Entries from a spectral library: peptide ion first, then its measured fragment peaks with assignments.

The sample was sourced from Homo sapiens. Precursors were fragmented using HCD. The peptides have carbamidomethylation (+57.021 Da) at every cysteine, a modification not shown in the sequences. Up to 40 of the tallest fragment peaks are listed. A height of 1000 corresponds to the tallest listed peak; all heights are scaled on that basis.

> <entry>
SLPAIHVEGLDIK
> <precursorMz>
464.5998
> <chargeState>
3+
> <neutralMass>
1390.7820
| m/z | RelativeIntensity | annotation |
| :--- | :--- | :--- |
| 110.0715 | 105 | imm. H |
| 115.0870 | 51 |  |
| 128.1071 | 38 |  |
| 129.1022 | 217 | y1-H2O |
| 130.0863 | 102 | y1-NH3 |
| 141.1020 | 64 | int. PA-CO |
| 143.0811 | 32 |  |
| 147.1127 | 248 | y1 |
| 159.0915 | 93 |  |
| 169.0969 | 190 | int. PA |
| 173.1283 | 1000 | a2 |
| 199.1026 | 40 |  |
| 201.1232 | 132 | b2 |
| 237.1342 | 45 | int. HV |
| 242.1862 | 39 | y2-H2O |
| 260.1964 | 367 | y2 |
| 275.1710 | 41 |  |
| 282.1805 | 34 | int. LPA |
| 386.2029 | 58 |  |
| 391.2451 | 51 |  |
| 397.8963 | 43 | y11^3+ |
| 419.2394 | 137 | int. PAIH |
| 455.7523 | 78 | y8^2+ |
| 466.7452 | 104 |  |
| 501.3142 | 73 |  |
| 518.3063 | 81 | int. PAIHV |
| 529.3454 | 79 |  |
| 545.3281 | 63 | y5 |
| 596.3400 | 83 | y11^2+ |
| 614.3990 | 48 |  |
| 647.3497 | 47 | int. PAIHVE |
| 651.3061 | 76 |  |
| 674.3719 | 86 | y6 |
| 685.4332 | 36 |  |
| 691.3598 | 51 |  |
| 704.3708 | 37 |  |
| 764.3927 | 43 |  |
| 773.4389 | 108 | y7 |
| 910.4967 | 90 | y8 |
| 932.4816 | 154 |  |
//
Confidence in the match: confident, 99%